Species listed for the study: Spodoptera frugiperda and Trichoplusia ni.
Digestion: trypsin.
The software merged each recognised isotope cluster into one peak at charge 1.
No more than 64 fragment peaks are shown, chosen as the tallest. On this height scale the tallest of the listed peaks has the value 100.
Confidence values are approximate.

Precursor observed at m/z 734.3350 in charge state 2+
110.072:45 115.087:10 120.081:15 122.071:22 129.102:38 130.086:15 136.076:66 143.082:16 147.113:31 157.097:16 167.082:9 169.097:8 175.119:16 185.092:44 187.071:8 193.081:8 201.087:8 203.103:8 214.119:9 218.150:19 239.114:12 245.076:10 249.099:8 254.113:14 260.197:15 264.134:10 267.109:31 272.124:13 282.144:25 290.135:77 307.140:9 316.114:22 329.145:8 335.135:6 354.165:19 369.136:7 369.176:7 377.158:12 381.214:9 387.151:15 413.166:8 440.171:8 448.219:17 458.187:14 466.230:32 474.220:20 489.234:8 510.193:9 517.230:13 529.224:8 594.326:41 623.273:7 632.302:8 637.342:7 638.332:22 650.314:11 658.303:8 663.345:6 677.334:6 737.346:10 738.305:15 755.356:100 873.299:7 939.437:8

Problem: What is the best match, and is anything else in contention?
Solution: AAADEAPSPPSPSPSS (99%)

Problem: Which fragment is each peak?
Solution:
m/z 193.081: y2
m/z 290.135: y3
m/z 474.220: y5
m/z 658.303: y7
m/z 755.356: y8
m/z 939.437: y10
m/z 143.082: b2
m/z 214.119: b3
m/z 329.145: b4
m/z 458.187: b5
m/z 529.224: b6
m/z 272.124: y3-H2O
m/z 737.346: y8-H2O
m/z 115.087: a2
m/z 264.134: PSP-H2O internal
m/z 282.144: PSP internal
m/z 316.114: ADE internal
m/z 369.176: SPPS internal
m/z 387.151: AADE internal
m/z 413.166: DEAP internal
m/z 466.230: PSPPS internal